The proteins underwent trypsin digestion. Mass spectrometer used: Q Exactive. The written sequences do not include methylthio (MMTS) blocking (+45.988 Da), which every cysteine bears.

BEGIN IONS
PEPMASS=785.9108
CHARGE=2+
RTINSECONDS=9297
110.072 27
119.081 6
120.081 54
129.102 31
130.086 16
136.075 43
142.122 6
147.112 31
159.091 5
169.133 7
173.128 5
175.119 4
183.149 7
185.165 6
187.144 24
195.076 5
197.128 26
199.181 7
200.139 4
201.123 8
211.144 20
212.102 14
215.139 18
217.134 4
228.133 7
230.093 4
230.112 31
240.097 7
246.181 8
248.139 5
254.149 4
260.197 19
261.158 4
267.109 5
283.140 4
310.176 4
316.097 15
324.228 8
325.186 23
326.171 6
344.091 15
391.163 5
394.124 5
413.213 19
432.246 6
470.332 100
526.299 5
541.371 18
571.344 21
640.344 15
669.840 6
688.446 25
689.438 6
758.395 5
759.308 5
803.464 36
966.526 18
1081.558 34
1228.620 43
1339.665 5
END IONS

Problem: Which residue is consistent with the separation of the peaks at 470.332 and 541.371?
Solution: Gap of 71.039 observed, consistent with residue mass 71.037 for alanine (A).

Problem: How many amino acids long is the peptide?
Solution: 13 amino acid residues.

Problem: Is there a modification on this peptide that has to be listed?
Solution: No, none.

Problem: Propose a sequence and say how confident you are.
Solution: ITQFDYDFAPLLK (confidence 99%)

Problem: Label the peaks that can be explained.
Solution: 470.332 is y4 | 120.081 is F immonium | 1228.620 is y10 | 136.075 is Y immonium | 803.464 is y7 | 1081.558 is y9 | 147.112 is y1 | 129.102 is y1-H2O | 230.112 is internal TQ | 197.128 is b2-H2O | 187.144 is a2 | 325.186 is b3-H2O | 211.144 is internal PL | 260.197 is y2 | 966.526 is y8 | 215.139 is b2 | 541.371 is y5 | 130.086 is y1-NH3 | 212.102 is internal TQ-H2O | 324.228 is internal PLL | 183.149 is internal PL-CO | 669.840 is y11-H2O^2+ | 326.171 is b3-NH3 | 391.163 is internal QFD | 1339.665 is y11-NH3 | 394.124 is internal DYD

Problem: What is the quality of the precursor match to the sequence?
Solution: Calculation gives m/z 785.9112, hence an error of -0.5 ppm.

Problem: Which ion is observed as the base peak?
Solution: m/z 470.332 is identified as y4, representing the last 4 residues (PLLK), charge 1+.